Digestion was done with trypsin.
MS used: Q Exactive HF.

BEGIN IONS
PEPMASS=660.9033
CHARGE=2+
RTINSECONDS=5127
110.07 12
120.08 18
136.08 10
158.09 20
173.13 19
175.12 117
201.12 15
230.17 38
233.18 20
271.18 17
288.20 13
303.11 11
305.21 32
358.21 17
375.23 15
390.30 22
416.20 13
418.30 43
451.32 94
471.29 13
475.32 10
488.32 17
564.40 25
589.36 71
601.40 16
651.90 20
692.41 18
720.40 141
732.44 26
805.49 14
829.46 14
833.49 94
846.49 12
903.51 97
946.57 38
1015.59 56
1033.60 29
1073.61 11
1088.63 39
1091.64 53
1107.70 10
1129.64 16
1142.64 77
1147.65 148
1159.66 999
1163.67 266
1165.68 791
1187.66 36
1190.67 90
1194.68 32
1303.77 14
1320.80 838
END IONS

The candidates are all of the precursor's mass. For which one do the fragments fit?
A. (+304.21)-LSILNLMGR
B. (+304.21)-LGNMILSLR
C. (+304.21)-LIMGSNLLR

Candidate B: (+304.21)-LGNMILSLR. Number of matched b and y ions: 3 for A, 15 for B and 5 for C.

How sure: very strong, 99%
Matched peaks: 175.12 y_1, 288.20 y_2, 375.23 y_3, 488.32 y_4, 601.40 y_5, 732.44 y_6, 846.49 y_7, 903.51 y_8, 418.30 b_1, 475.32 b_2, 589.36 b_3, 720.40 b_4, 833.49 b_5, 946.57 b_6, 1033.60 b_7, 158.09 y_1-17, 271.18 y_2-17, 358.21 y_3-17, 471.29 y_4-17, 829.46 y_7-17, 1015.59 b_7-18, 390.30 a_1, 692.41 a_4, 805.49 a_5, 651.90 prec-18(2+), 1320.80 prec, 305.21 intact tag